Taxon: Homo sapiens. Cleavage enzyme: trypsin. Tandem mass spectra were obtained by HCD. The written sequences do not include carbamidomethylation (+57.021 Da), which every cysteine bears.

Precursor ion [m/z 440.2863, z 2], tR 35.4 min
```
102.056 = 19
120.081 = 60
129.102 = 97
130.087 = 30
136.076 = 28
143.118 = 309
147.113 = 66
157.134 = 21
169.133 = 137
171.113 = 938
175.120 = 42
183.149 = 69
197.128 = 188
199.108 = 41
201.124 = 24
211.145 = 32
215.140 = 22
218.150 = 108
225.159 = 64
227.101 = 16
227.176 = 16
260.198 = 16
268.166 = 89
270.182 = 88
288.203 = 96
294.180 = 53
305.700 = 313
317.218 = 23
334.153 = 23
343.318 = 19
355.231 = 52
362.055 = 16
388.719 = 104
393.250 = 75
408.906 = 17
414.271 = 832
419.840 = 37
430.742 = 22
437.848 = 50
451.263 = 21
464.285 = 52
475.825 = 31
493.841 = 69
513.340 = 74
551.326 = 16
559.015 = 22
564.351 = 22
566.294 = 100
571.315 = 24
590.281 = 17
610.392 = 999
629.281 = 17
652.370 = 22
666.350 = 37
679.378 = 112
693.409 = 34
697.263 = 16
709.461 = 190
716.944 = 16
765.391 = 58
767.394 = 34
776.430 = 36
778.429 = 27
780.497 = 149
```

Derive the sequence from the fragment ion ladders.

Precursor m/z = 440.2863, charge = 2+, neutral mass = 878.558 Da.

With water plus a proton (19.018) as the starting point, the y ladder from the C-terminus reads:
y1 147.113: +128.095 = K
y2 218.150: +71.037 = A
y3 317.218: +99.068 = V
y4 414.271: +97.053 = P
y5 513.340: +99.069 = V
y6 610.392: +97.052 = P
y7 709.461: +99.069 = V
y8 780.497: +71.036 = A
How far from the last y ion to MH+? 99.07 = V

b ladder from the N-terminus, baseline proton = 1.007:
b2 171.113: +170.106 = a gap that could be A + V, or G + L/I
b3 270.182: +99.069 = V

matched_peptide = VAVPVPVAK; calculated_mass = 878.559 Da.

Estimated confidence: 0.99
Fragment ions: 129.102 y1-H2O | 130.087 y1-NH3 | 143.118 a2 | 147.113 y1 | 169.133 int(VP-CO) | 171.113 b2 | 197.128 int(VP) | 201.124 y2-NH3 | 218.150 y2 | 268.166 int(AVP) | 270.182 b3 | 294.180 int(PVP) | 305.700 y6++ | 317.218 y3 | 355.231 y7++ | 393.250 int(VPVP) | 414.271 y4 | 464.285 int(PVPVA) | 513.340 y5 | 610.392 y6 | 709.461 y7 | 780.497 y8